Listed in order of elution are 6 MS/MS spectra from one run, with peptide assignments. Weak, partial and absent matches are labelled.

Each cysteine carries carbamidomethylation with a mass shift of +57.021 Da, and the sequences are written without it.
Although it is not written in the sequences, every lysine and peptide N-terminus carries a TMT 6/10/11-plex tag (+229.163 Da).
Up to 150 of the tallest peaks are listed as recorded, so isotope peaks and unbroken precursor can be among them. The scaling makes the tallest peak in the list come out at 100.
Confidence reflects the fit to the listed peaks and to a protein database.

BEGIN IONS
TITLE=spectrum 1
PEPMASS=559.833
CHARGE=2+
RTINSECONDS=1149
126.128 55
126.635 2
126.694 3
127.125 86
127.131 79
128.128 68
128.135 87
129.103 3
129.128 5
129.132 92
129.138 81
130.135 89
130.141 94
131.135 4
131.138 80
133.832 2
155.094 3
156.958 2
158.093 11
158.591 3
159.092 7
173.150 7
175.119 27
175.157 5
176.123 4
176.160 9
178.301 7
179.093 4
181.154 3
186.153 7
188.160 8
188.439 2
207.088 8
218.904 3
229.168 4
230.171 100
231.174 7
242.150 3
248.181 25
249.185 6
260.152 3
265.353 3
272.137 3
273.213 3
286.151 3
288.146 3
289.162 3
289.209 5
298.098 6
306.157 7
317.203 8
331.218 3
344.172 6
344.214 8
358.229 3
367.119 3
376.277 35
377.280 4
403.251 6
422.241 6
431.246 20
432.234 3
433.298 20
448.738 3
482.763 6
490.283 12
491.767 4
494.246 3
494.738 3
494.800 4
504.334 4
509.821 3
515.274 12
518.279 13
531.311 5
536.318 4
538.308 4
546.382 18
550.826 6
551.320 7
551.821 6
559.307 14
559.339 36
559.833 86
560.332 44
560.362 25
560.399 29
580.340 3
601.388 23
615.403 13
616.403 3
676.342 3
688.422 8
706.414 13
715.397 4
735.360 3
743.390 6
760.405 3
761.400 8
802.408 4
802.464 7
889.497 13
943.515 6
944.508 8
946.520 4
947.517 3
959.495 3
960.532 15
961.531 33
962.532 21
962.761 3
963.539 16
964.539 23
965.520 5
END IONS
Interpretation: SNSAPGK
Estimated confidence: 0.65
Other candidates: SNSPAGK (0.20); SGGPSQK (0.05)
Labelled peaks for the leading candidate: 126.128 = tag reporter, 127.125 = tag reporter, 127.131 = tag reporter, 128.128 = tag reporter, 128.135 = tag reporter, 129.128 = tag reporter, 129.132 = tag reporter, 129.138 = tag reporter, 130.135 = tag reporter, 130.141 = tag reporter, 131.135 = tag reporter, 131.138 = tag reporter, 230.171 = tag ion, 231.174 = tag ion M+1, 289.209 = a1, 317.203 = b1, 376.277 = y1, 377.280 = y1 M+1, 403.251 = a2, 431.246 = b2, 433.298 = y2, 490.283 = a3, 518.279 = b3, 550.826 = precursor-H2O^2, 551.320 = precursor-NH3^2, 551.821 = precursor-NH3^2 M+1, 559.833 = precursor^2, 560.332 = precursor^2 M+1, 601.388 = y4, 688.422 = y5, 715.397 = a6, 743.390 = b6, 802.464 = y6

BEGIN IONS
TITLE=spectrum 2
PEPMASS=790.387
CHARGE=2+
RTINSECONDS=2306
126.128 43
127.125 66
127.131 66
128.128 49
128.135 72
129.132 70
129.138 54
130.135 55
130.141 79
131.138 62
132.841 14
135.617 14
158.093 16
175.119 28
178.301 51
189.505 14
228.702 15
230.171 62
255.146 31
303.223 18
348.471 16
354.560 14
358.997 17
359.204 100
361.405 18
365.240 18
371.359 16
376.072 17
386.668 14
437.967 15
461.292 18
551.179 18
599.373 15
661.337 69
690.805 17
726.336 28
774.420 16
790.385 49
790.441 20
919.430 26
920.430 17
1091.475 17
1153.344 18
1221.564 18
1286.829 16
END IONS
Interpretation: TGTGDIATCDSPR
Estimated confidence: 0.90
Other candidates: none
Labelled peaks: 126.128 = tag reporter, 127.125 = tag reporter, 127.131 = tag reporter, 128.128 = tag reporter, 128.135 = tag reporter, 129.132 = tag reporter, 129.138 = tag reporter, 130.135 = tag reporter, 130.141 = tag reporter, 131.138 = tag reporter, 158.093 = y1-NH3, 175.119 = y1, 230.171 = tag ion, 255.146 = y2-NH3, 303.223 = a1, 359.204 = y3, 461.292 = a3, 661.337 = b5, 774.420 = b6, 790.385 = precursor^2, 919.430 = y8, 920.430 = y8 M+1, 1091.475 = y10, 1221.564 = b10

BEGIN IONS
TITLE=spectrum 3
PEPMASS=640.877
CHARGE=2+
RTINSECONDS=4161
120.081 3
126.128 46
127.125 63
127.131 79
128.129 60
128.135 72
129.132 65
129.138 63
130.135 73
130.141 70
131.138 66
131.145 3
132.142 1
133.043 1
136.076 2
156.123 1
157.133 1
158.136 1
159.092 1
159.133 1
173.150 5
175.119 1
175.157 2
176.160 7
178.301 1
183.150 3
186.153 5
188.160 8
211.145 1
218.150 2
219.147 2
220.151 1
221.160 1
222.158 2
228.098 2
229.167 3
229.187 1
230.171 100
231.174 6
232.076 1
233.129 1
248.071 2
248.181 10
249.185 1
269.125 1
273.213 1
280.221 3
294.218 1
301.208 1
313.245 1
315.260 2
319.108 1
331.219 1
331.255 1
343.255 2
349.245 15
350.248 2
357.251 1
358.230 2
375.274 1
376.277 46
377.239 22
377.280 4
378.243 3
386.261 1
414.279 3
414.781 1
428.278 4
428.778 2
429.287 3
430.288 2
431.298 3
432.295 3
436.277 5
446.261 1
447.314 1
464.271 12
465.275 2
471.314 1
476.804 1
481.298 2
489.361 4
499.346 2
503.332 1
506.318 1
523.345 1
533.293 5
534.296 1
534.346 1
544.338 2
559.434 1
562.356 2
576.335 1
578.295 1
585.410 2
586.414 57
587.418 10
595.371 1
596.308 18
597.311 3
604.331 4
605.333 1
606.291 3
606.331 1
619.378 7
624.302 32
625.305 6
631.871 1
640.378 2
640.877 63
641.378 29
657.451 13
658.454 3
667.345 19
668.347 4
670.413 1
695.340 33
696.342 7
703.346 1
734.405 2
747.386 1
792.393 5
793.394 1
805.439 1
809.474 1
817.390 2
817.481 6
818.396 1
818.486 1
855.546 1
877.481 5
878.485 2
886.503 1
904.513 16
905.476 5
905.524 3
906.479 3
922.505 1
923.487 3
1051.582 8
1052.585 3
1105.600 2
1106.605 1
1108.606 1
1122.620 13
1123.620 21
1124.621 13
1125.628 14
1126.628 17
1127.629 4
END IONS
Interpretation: FSCAPIK
Estimated confidence: 0.99
Other candidates: none
Labelled peaks: 120.081 = F immonium, 126.128 = tag reporter, 127.125 = tag reporter, 127.131 = tag reporter, 128.129 = tag reporter, 128.135 = tag reporter, 129.132 = tag reporter, 129.138 = tag reporter, 130.135 = tag reporter, 130.141 = tag reporter, 131.138 = tag reporter, 131.145 = tag reporter, 132.142 = tag reporter M+1, 133.043 = C(cam) immonium, 183.150 = internal-PI-CO, 211.145 = internal-PI, 230.171 = tag ion, 231.174 = tag ion M+1, 232.076 = internal-CA, 248.071 = internal-SC, 319.108 = internal-SCA, 349.245 = a1, 350.248 = a1 M+1, 376.277 = y1, 377.239 = b1, 377.280 = y1 M+1, 378.243 = b1 M+1, 436.277 = a2, 446.261 = b2-H2O, 464.271 = b2, 465.275 = b2 M+1, 489.361 = y2, 586.414 = y3, 587.418 = y3 M+1, 596.308 = a3, 597.311 = a3 M+1, 606.291 = b3-H2O, 624.302 = b3, 625.305 = b3 M+1, 631.871 = precursor-H2O^2, 640.877 = precursor^2, 641.378 = precursor^2 M+1, 657.451 = y4, 658.454 = y4 M+1, 667.345 = a4, 668.347 = a4 M+1, 695.340 = b4, 696.342 = b4 M+1, 792.393 = b5, 793.394 = b5 M+1, 817.481 = y5, 818.486 = y5 M+1, 877.481 = a6, 878.485 = a6 M+1, 886.503 = y6-H2O, 904.513 = y6, 905.476 = b6, 905.524 = y6 M+1, 906.479 = b6 M+1

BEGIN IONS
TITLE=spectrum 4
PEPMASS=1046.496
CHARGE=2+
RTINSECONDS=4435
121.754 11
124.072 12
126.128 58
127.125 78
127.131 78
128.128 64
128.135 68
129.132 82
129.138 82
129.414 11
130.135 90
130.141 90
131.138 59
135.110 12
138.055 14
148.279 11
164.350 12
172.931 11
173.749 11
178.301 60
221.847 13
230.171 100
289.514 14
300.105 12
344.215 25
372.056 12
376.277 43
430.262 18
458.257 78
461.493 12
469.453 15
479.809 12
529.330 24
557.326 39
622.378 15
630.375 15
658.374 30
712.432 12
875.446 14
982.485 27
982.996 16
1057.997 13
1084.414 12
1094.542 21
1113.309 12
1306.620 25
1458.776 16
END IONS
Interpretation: NNVTPDM(ox)M(ox)EEMYK
Estimated confidence: 0.30
Other candidates: NNVTPDM(ox)MEEM(ox)YK (0.30); NNVTPDMM(ox)EEM(ox)YK (0.25)
The peaks do not settle the modification site.
Labelled peaks for the leading candidate: 126.128 = tag reporter, 127.125 = tag reporter, 127.131 = tag reporter, 128.128 = tag reporter, 128.135 = tag reporter, 129.132 = tag reporter, 129.138 = tag reporter, 130.135 = tag reporter, 130.141 = tag reporter, 131.138 = tag reporter, 230.171 = tag ion, 344.215 = b1, 376.277 = y1, 430.262 = a2, 458.257 = b2, 529.330 = a3, 557.326 = b3, 630.375 = a4, 658.374 = b4

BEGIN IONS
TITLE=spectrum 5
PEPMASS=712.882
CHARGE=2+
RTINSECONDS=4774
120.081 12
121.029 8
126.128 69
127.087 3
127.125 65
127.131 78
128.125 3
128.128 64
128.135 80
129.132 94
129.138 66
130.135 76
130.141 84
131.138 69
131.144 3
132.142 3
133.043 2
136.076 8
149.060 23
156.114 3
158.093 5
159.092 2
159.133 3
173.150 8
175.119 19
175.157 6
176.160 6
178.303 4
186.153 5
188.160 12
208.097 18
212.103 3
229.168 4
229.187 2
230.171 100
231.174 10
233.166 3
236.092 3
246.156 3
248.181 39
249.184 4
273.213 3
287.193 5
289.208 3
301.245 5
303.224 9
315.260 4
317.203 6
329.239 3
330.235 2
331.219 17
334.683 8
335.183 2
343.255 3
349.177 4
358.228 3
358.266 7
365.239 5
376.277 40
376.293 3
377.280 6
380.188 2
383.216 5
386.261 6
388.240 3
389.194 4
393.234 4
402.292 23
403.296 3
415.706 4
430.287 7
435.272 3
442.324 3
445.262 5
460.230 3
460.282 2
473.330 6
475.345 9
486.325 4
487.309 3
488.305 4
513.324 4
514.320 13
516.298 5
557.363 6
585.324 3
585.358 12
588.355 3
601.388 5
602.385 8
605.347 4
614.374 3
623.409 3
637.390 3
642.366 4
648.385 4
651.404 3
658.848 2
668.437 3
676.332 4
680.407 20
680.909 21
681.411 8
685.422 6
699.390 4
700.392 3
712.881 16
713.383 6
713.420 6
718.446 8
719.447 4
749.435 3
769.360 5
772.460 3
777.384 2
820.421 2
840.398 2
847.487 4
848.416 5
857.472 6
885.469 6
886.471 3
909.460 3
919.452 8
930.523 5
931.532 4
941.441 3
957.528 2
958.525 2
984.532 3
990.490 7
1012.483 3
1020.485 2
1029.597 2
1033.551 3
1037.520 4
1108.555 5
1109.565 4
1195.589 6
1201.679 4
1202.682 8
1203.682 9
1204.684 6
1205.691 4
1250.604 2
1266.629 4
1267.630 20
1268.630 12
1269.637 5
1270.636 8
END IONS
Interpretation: SAGACTAAAFLR
Estimated confidence: 0.90
Other candidates: none
Labelled peaks: 120.081 = F immonium, 126.128 = tag reporter, 127.125 = tag reporter, 127.131 = tag reporter, 128.125 = tag reporter, 128.128 = tag reporter, 128.135 = tag reporter, 129.132 = tag reporter, 129.138 = tag reporter, 130.135 = tag reporter, 130.141 = tag reporter, 131.138 = tag reporter, 131.144 = tag reporter, 132.142 = tag reporter M+1, 133.043 = C(cam) immonium, 158.093 = y1-NH3, 175.119 = y1, 230.171 = tag ion, 231.174 = tag ion M+1, 289.208 = a1, 317.203 = b1, 388.240 = b2, 435.272 = y3, 445.262 = b3, 488.305 = a4, 516.298 = b4, 648.385 = y6, 676.332 = b5, 712.881 = precursor^2, 713.383 = precursor^2 M+1, 749.435 = y7, 777.384 = b6, 820.421 = a7, 848.416 = b7, 909.460 = y8, 919.452 = b8, 990.490 = b9, 1037.520 = y10, 1108.555 = y11, 1109.565 = y11 M+1

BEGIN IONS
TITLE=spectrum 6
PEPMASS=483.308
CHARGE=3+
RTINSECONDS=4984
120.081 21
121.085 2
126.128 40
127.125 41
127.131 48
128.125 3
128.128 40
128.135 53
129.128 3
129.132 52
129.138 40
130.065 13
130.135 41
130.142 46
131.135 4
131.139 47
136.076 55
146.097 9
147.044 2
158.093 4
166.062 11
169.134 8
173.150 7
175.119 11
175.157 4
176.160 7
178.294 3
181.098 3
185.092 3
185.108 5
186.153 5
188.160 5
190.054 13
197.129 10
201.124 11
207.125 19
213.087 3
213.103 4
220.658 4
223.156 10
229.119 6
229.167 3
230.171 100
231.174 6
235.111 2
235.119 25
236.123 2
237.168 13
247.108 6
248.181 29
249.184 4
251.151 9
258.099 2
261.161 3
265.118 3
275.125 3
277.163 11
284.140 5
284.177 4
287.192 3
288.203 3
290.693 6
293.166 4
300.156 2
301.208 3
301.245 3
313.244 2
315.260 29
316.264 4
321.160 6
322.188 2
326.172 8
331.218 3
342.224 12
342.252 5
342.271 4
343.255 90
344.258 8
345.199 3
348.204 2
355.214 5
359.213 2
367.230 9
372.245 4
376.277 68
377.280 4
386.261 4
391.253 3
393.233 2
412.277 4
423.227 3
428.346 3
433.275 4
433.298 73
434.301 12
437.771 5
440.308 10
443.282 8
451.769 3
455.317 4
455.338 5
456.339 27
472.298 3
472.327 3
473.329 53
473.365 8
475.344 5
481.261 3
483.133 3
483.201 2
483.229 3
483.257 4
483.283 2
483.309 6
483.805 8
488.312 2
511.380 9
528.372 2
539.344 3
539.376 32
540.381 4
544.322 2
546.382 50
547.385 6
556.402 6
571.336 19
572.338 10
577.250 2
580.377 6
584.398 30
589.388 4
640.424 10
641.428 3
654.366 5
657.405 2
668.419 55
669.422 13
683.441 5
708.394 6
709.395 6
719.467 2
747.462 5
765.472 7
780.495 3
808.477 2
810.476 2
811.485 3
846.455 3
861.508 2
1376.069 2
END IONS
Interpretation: LPVEPHIGK
Estimated confidence: 0.50
Other candidates: LPVEPHLGK (0.50)
The I/L forms fit the peaks equally well.
Labelled peaks for the leading candidate: 126.128 = tag reporter, 127.125 = tag reporter, 127.131 = tag reporter, 128.125 = tag reporter, 128.128 = tag reporter, 128.135 = tag reporter, 129.128 = tag reporter, 129.132 = tag reporter, 129.138 = tag reporter, 130.135 = tag reporter, 130.142 = tag reporter, 131.135 = tag reporter, 131.139 = tag reporter, 230.171 = tag ion, 231.174 = tag ion M+1, 315.260 = a1, 316.264 = a1 M+1, 326.172 = internal-PVE, 342.224 = y4^2, 343.255 = b1, 344.258 = b1 M+1, 348.204 = internal-PHI, 376.277 = y1, 377.280 = y1 M+1, 423.227 = internal-PVEP, 433.298 = y2, 434.301 = y2 M+1, 440.308 = b2, 451.769 = b6^2, 483.309 = precursor^3, 511.380 = a3, 528.372 = y3-H2O, 539.376 = b3, 540.381 = b3 M+1, 544.322 = y8-H2O^2, 546.382 = y3, 547.385 = y3 M+1, 640.424 = a4, 641.428 = a4 M+1, 668.419 = b4, 669.422 = b4 M+1, 683.441 = y4, 747.462 = b5-H2O, 765.472 = b5, 780.495 = y5

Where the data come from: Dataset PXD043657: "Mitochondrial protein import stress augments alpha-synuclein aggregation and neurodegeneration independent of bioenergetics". Taxonomy: Mus musculus. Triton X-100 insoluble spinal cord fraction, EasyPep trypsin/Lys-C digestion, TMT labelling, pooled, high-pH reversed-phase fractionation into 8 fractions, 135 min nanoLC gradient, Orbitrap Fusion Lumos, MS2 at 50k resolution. Sample conditions: material: spinal cord, Triton X-100 insoluble fraction; extract: 0.5% Triton X-100 insoluble fraction. The proteins had been digested by trypsin. Spectra from Orbitrap Fusion Lumos.